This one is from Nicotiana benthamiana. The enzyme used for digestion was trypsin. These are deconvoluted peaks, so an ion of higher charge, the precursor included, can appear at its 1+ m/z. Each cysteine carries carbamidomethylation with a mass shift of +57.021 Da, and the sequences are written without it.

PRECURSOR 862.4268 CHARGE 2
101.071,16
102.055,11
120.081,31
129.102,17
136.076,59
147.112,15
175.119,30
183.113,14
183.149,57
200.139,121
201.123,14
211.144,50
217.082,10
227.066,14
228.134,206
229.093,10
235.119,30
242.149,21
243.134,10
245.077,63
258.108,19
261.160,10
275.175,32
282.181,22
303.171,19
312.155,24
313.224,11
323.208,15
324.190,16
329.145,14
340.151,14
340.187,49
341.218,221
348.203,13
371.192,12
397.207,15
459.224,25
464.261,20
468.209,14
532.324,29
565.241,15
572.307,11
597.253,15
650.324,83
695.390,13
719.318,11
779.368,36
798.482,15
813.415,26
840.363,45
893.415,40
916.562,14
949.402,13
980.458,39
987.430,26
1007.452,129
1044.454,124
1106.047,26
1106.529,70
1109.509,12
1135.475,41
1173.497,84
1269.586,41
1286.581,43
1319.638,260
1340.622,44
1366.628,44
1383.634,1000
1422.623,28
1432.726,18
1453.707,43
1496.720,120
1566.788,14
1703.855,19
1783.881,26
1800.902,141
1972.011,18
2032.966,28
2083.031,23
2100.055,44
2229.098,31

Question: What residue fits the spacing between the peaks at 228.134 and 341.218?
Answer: Difference 113.084, in line with leucine or isoleucine (L/I) (residue mass 113.084).

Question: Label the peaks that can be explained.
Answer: 175.119: y1 +R | 565.241: y4 +EM(ox)N | 840.363: y6 +FQ | 987.430: y7 +F | 1044.454: y8 +G | 1173.497: y9 +E | 1286.581: y10 +L | 1383.634: y11 +P | 1496.720: y12 +L | 228.134: b2 +NL | 341.218: b3 +L | 980.458: y8-CH4SO | 1319.638: y11-CH4SO | 1432.726: y12-CH4SO | 323.208: b3-H2O | 324.190: b3-NH3 | 200.139: a2 | 313.224: a3 | 183.149: int. LP-CO | 211.144: int. LP | 243.134: int. LE | 258.108: int. QE | 340.187: int. PLE | 397.207: int. PLEG | 101.071: immonium Q | 102.055: immonium E | 120.081: immonium F

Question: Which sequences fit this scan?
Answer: NLLPLEGFFQEM(ox)NR - 0.99